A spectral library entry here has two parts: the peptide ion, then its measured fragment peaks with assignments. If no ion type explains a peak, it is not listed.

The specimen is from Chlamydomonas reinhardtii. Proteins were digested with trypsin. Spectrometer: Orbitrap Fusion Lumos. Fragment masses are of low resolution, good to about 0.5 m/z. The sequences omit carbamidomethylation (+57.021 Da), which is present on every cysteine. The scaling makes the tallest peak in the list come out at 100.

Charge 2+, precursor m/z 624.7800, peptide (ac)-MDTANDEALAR
146.00	38	a(1)
158.07	12	y(1)-NH3
174.01	69	b(1)
175.12	45	y(1)
246.14	23	y(2)
289.08	31	b(2)
359.19	30	y(3)
372.17	58	b(3)-H2O
430.27	62	y(4)
443.29	22	b(4)-H2O
559.32	70	y(5)
560.29	16	y(5) iso1
674.33	42	y(6)
675.41	15	y(6) iso1
771.42	20	y(7)-NH3
772.61	11	y(7)-NH3 iso1
788.44	100	y(7)
789.38	33	y(7) iso1
842.39	12	y(8)-NH3
859.47	71	y(8)
860.44	19	y(8) iso1
960.51	27	y(9)
1075.48	31	y(10)
Confidence: 99%